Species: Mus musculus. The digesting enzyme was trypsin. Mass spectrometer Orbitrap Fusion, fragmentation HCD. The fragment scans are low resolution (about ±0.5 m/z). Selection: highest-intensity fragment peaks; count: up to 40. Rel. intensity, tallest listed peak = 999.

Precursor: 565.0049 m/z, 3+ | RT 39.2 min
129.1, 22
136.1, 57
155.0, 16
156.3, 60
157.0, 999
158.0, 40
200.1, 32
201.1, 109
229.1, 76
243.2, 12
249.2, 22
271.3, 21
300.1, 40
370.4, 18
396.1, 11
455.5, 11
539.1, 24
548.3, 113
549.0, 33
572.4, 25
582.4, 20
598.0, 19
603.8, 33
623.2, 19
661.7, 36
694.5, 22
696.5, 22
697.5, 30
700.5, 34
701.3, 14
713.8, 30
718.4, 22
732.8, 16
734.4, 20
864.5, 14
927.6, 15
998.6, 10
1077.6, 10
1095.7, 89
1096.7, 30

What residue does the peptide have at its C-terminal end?
Lysine, written K.

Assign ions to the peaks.
548.3 = y10++, 201.1 = a2, 1095.7 = y10, 229.1 = b2, 300.1 = b3, 661.7 = y13++, 700.5 = y6, 697.5 = y14++, 1096.7 = y10 isotope, 572.4 = y5, 129.1 = y1-H2O, 927.6 = y8, 701.3 = y6 isotope, 998.6 = y9

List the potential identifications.
DLAAGAVPANLKPSKIK
Probability correct: 99%

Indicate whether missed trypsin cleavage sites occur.
It contains 1, located after K15.

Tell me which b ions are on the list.
b2 and b3.